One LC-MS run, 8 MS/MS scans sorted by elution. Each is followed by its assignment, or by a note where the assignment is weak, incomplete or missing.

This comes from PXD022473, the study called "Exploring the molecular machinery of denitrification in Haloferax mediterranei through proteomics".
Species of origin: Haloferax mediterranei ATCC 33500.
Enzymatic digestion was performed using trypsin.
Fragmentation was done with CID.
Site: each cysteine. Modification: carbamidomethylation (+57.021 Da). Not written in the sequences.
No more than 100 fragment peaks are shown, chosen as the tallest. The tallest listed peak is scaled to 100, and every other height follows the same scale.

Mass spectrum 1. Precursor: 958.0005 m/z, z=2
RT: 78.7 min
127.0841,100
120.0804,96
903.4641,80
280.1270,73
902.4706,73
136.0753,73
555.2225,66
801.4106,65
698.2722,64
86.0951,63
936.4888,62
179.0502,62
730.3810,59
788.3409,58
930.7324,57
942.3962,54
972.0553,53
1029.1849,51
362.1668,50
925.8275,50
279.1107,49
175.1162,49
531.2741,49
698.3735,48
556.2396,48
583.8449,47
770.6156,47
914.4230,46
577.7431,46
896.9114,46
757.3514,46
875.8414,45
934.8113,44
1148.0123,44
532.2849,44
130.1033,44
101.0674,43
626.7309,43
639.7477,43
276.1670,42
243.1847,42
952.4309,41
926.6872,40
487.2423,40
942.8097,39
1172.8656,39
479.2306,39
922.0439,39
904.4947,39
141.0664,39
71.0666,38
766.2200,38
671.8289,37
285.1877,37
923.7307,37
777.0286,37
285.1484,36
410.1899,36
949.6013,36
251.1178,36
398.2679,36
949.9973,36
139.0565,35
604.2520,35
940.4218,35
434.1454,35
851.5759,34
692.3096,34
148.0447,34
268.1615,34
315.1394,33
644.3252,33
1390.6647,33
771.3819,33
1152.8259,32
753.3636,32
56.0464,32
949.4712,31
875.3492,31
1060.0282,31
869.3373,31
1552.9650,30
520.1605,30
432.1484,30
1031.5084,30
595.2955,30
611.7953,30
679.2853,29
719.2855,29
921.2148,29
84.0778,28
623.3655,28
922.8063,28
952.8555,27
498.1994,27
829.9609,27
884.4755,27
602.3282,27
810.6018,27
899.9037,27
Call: IK[Carbamyl]LEDEIETAQANLER
Confidence: low, 40%
Marked peaks: 902.4706: y8 | 801.4106: y7 | 86.0951: imm(L/I) | 730.3810: y6 | 175.1162: y1 | 285.1877: b2 | 268.1615: b2-NH3 | 771.3819: b6 | 753.3636: b6-H2O | 949.4712: prec-NH3++ | 1031.5084: y9 | 884.4755: b7 | 602.3282: y5

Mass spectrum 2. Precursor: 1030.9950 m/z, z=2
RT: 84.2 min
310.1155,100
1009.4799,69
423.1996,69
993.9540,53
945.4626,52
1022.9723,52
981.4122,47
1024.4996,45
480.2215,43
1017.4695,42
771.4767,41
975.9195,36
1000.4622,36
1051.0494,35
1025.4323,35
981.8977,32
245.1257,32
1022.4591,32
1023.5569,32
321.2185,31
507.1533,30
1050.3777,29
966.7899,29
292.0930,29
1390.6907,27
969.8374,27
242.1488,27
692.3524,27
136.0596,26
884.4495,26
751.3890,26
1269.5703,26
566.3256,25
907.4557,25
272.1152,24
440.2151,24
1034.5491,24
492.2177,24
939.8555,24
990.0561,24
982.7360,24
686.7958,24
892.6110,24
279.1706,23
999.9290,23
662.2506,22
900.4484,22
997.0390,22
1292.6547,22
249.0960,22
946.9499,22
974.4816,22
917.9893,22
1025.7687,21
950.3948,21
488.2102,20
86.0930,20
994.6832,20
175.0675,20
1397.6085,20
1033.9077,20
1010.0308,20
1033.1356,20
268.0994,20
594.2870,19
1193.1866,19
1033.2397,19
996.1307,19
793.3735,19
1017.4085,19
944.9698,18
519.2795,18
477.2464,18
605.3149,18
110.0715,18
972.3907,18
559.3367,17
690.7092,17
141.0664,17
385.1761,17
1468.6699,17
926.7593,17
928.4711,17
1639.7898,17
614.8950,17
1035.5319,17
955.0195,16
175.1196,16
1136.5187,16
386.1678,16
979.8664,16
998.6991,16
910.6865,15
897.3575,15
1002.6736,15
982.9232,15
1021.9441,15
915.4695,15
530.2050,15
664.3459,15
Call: [Carbamyl]-EHIGLAEGLGDYASGEMLR
Confidence: medium, 70%
Marked peaks: 310.1155: b2 | 423.1996: b3 | 480.2215: b4 | 692.3524: y6 | 793.3735: b7 | 944.9698: y18++ | 605.3149: y5 | 110.0715: imm(H) | 1468.6699: y14 | 175.1196: y1 | 664.3459: b6

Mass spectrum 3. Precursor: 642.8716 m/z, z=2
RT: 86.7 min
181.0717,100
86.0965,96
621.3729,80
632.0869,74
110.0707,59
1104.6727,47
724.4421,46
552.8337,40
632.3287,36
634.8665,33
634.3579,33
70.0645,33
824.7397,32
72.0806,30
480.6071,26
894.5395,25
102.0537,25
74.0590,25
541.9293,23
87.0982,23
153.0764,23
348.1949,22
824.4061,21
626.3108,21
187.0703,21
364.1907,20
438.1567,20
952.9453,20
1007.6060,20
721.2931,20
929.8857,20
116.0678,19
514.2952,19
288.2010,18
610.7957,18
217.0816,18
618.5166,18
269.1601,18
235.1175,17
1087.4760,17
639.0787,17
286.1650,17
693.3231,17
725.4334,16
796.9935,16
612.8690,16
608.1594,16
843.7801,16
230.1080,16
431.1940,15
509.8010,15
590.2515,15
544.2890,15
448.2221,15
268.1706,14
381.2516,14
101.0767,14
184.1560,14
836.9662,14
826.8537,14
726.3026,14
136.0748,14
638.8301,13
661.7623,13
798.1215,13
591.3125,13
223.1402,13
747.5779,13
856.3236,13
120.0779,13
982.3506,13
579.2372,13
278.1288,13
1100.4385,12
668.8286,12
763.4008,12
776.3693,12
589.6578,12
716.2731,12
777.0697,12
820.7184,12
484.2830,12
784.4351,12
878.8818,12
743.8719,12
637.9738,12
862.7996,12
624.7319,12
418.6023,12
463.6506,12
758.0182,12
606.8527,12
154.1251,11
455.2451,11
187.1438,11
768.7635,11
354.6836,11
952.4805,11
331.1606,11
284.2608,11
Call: [Carbamyl]-HPLGIPIPELR
Confidence: fairly high, 85%
Marked peaks: 181.0717: b1 | 86.0965: imm(L/I) | 110.0707: imm(H) | 1104.6727: y10 | 724.4421: y6 | 552.8337: y10++ | 634.3579: prec-NH3++ | 70.0645: imm(P) | 894.5395: y8 | 102.0537: imm(E) | 87.0982: imm(L/I) isotope | 153.0764: a1 | 1007.6060: y9 | 514.2952: y4 | 288.2010: y2 | 448.2221: b4 | 278.1288: b2

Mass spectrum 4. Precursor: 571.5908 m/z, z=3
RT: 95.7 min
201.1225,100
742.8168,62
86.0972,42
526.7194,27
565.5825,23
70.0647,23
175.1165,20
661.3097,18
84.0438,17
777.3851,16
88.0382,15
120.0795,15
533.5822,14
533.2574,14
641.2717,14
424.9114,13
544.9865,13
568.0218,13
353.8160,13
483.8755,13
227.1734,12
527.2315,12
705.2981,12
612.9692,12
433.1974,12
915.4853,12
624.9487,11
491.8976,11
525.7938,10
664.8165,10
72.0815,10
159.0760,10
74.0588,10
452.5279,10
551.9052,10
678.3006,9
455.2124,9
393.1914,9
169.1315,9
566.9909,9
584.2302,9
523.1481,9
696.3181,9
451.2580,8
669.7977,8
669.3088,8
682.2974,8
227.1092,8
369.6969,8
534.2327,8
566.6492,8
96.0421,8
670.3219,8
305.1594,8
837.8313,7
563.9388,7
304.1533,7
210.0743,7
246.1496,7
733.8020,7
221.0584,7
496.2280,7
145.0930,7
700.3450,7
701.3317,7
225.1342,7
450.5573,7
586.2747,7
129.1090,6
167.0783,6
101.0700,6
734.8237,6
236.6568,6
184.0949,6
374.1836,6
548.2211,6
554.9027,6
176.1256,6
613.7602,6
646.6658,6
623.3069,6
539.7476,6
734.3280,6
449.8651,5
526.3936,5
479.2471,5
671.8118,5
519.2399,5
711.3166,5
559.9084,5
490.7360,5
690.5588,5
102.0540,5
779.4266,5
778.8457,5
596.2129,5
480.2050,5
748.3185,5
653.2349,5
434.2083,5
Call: DIEEVIISDLDEER with a calcium ion in place of two protons (+37.947 Da); the site is not settled
Confidence: fairly high, 90%
Marked peaks: 201.1225: a2 | 742.8168: y12++ | 86.0972: imm(L/I) | 565.5825: prec-H2O+++ | 175.1165: y1 | 661.3097: y5 | 84.0438: imm(E-H2O) | 88.0382: a1 | 433.1974: y3 | 72.0815: imm(V) | 678.3006: y11++ | 669.7977: y11-NH3++ | 669.3088: y11-H2O++ | 304.1533: y2 | 733.8020: y12-H2O++ | 586.2747: b5 | 548.2211: y4 | 102.0540: imm(E)

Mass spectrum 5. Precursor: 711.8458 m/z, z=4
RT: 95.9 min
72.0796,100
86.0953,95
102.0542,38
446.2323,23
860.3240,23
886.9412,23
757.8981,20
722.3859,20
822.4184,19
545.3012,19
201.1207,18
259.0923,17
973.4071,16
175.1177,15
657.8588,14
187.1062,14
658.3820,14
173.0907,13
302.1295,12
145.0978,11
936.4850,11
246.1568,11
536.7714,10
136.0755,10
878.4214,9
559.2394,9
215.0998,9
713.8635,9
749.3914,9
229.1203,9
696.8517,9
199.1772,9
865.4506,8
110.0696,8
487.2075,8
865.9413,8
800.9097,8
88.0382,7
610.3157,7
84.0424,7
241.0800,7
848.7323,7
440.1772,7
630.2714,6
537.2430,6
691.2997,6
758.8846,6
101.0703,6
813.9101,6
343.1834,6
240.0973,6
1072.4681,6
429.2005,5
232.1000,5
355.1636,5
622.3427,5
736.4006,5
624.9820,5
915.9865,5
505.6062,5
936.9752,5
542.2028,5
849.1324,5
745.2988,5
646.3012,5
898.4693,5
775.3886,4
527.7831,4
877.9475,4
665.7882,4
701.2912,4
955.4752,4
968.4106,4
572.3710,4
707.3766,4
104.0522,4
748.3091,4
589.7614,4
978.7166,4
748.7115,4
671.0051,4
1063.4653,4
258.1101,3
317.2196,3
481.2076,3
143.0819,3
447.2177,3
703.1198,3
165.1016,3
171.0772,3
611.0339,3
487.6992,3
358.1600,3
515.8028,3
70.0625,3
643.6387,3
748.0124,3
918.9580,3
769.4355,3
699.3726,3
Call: TAEQEADDIVEEAEAK[Carbamyl]REELVAEAR
Confidence: fairly high, 85%
Marked peaks: 72.0796: imm(V) | 86.0953: imm(L/I) | 102.0542: imm(E) | 446.2323: y4 | 860.3240: b8 | 886.9412: y15++ | 757.8981: y13++ | 722.3859: y12++ | 822.4184: y14++ | 545.3012: y5 | 259.0923: internal EE | 973.4071: b9 | 175.1177: y1 | 657.8588: y11++ | 658.3820: y6 | 173.0907: b2 | 302.1295: b3 | 145.0978: a2 | 936.4850: y16++ | 246.1568: y2 | 878.4214: y15-NH3++ | 559.2394: b5 | 713.8635: y12-NH3++ | 749.3914: y13-NH3++ | 88.0382: imm(D) | 241.0800: internal EE-H2O | 630.2714: b6 | 101.0703: imm(Q) | 813.9101: y14-NH3++ | 240.0973: internal EQ-H2O | 1072.4681: b10 | 429.2005: internal VEEA | 622.3427: y10++ | 505.6062: y13+++ | 542.2028: b5-NH3 | 745.2988: b7 | 898.4693: y8-H2O | 527.7831: y9-H2O++ | 877.9475: y15-H2O++ | 258.1101: internal EQ | 358.1600: internal VEE | 643.6387: b17+++ | 769.4355: y7-H2O

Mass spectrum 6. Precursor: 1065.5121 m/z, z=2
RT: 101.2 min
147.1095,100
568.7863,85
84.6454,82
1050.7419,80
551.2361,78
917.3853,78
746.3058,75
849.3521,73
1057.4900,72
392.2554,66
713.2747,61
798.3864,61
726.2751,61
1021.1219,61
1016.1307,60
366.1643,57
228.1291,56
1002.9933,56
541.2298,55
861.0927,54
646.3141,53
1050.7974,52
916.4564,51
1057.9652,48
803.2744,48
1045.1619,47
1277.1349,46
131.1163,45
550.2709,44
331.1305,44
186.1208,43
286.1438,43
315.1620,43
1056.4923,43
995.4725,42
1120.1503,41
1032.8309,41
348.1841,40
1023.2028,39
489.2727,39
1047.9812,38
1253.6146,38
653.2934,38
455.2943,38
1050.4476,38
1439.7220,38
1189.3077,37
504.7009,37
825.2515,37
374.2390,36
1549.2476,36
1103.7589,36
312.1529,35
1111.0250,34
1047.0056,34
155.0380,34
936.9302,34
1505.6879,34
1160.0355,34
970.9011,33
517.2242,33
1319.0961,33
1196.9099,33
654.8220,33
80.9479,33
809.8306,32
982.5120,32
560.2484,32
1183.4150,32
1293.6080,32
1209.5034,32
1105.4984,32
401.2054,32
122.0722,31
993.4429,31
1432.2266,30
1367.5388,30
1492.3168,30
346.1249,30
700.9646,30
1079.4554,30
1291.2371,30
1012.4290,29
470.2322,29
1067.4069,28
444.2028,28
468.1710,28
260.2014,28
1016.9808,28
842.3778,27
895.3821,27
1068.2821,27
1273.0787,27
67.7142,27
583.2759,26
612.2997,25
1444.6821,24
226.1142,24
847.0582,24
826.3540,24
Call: VNNTFDSVLNTVWEDNLK + a sodium ion in place of a proton (+21.982 Da) (site open)
Confidence: low, 40%
Marked peaks: 186.1208: a2 | 1056.4923: prec-H2O++ | 489.2727: y4 | 1253.6146: y10 | 1439.7220: y12 | 374.2390: y3 | 260.2014: y2

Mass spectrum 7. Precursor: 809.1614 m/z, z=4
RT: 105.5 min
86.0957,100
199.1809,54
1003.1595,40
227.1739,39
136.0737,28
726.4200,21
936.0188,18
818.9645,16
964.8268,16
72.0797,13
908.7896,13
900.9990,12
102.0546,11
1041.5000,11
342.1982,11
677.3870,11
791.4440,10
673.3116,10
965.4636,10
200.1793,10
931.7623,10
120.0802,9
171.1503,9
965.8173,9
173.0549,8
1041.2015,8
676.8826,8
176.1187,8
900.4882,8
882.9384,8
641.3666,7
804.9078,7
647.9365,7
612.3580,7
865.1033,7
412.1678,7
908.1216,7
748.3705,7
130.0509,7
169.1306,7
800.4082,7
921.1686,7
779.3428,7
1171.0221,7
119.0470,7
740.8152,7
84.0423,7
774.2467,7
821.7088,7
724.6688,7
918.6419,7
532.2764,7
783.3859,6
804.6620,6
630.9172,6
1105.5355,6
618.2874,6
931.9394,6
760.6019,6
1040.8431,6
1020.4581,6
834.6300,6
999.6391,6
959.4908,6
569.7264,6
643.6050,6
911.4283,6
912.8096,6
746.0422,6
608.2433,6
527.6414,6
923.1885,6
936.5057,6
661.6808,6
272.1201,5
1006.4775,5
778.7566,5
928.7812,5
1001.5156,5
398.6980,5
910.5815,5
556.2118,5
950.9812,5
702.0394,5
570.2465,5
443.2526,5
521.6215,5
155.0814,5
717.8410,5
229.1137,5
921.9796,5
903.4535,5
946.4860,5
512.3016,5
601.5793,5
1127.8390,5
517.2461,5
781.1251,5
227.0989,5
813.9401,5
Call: LLDGLEEELAEEAYGQVELRPGAAELIQR with a sodium ion in place of a proton (+21.982 Da) (unlocalised)
Confidence: low, 40%
Marked peaks: 86.0957: imm(L/I) | 199.1809: a2 | 1003.1595: y27+++ | 227.1739: b2 | 136.0737: imm(Y) | 726.4200: y13++ | 936.0188: y17++ | 818.9645: y15++ | 964.8268: y26+++ | 72.0797: imm(V) | 102.0546: imm(E) | 342.1982: b3 | 677.3870: y12++ isotope | 173.0549: internal DG | 676.8826: y12++ | 900.4882: y16++ | 641.3666: y5-NH3 | 804.9078: prec-NH3++++ | 612.3580: y11++ | 908.1216: y24+++ | 804.6620: prec-H2O++++ | 1105.5355: b10 | 1040.8431: y28+++ | 155.0814: internal PG | 512.3016: b5

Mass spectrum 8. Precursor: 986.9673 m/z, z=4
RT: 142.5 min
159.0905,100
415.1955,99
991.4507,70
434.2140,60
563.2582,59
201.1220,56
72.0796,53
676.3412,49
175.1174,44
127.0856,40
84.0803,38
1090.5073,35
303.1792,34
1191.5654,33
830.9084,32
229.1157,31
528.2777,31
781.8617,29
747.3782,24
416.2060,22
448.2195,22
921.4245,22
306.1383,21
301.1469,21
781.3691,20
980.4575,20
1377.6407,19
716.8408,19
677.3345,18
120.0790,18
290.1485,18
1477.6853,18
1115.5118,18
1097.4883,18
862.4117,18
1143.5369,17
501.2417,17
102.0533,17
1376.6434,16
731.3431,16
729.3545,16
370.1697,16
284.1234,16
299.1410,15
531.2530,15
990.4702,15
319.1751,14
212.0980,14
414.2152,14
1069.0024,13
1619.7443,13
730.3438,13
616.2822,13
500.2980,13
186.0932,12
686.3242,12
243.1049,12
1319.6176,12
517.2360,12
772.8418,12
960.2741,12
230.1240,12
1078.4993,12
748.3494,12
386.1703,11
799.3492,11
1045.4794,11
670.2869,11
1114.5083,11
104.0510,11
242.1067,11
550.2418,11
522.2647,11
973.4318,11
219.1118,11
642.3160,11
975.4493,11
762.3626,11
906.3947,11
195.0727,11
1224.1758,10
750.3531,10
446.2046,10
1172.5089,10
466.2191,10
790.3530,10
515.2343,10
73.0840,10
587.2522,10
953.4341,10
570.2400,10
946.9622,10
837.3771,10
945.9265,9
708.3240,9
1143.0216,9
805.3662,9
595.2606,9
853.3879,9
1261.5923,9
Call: DIWLNSANEAFK[Carbamyl]EVMGTSAFAAATGQTVEDALEMQR
Confidence: fairly high, 90%
Marked peaks: 159.0905: imm(W) | 415.1955: b3 | 991.4507: y8 | 434.2140: y3 | 563.2582: y4 | 201.1220: a2 | 72.0796: imm(V) | 676.3412: y5 | 175.1174: y1 | 1090.5073: y9 | 303.1792: y2 | 1191.5654: y10 | 830.9084: b14++ | 229.1157: b2 | 528.2777: b4 | 747.3782: y6 | 416.2060: y3-H2O | 448.2195: internal FK[Carbamyl]E | 301.1469: internal K[Carbamyl]E | 781.3691: b13++ | 1377.6407: b26++ | 716.8408: b12++ | 120.0790: imm(F) | 290.1485: internal AFA | 1477.6853: y13 | 1097.4883: b10-NH3 | 862.4117: y7 | 501.2417: internal WLNS | 102.0533: imm(E) | 1376.6434: y12 | 729.3545: b6 | 531.2530: internal K[Carbamyl]EVM | 319.1751: internal FK[Carbamyl] | 1069.0024: y21-NH3++ | 1619.7443: y15 | 730.3438: y6-NH3 | 1319.6176: y11 | 772.8418: b13-NH3++ | 1045.4794: b19-H2O++ | 1114.5083: b10 | 104.0510: imm(M) | 973.4318: y8-H2O | 219.1118: internal AF | 642.3160: b5 | 975.4493: b17++ | 73.0840: imm(V) isotope | 837.3771: y16-NH3++ | 708.3240: b12-NH3++ | 1143.0216: y22++ | 1261.5923: b11